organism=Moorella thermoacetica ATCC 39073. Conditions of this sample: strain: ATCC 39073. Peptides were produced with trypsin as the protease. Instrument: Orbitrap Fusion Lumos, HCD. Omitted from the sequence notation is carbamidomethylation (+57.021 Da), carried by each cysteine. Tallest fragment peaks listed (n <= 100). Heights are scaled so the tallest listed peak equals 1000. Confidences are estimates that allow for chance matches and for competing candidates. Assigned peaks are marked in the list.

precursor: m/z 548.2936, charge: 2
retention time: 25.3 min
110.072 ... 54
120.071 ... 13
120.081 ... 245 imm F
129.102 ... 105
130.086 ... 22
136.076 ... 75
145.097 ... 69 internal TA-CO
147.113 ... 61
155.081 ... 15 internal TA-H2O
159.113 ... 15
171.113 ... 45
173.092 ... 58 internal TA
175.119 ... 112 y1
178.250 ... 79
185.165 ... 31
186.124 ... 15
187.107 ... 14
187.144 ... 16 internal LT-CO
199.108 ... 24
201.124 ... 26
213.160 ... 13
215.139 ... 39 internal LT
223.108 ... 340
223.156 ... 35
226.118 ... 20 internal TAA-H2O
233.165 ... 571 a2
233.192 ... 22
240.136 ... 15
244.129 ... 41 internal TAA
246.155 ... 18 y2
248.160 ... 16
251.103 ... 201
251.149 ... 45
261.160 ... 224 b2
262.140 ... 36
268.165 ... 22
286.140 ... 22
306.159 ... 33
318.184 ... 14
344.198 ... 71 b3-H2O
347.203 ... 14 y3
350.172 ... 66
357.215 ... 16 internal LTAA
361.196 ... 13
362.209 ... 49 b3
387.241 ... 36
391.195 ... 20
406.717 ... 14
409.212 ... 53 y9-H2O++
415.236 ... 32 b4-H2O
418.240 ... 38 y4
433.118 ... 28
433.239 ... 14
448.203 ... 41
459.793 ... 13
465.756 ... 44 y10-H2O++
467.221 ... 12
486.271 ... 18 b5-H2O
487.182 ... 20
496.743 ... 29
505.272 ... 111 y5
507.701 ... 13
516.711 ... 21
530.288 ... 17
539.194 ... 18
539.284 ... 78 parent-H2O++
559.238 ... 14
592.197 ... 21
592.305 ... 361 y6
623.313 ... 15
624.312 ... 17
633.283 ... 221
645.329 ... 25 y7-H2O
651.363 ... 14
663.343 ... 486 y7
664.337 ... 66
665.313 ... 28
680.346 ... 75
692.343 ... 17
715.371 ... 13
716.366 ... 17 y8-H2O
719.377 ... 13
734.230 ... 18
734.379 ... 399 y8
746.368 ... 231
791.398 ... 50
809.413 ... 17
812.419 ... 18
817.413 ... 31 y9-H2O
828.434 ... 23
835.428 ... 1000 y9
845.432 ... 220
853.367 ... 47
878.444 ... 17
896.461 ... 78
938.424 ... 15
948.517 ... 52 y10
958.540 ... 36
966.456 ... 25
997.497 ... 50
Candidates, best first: {"FLTAASSATAR": "99%"}
Chemical formula: C47H78N14O16 | Theoretical neutral mass: 1094.5720 Da | Cleavages seen: 10 of 10 | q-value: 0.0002 | Measured neutral mass: 1094.573 Da | Order taken from the database: none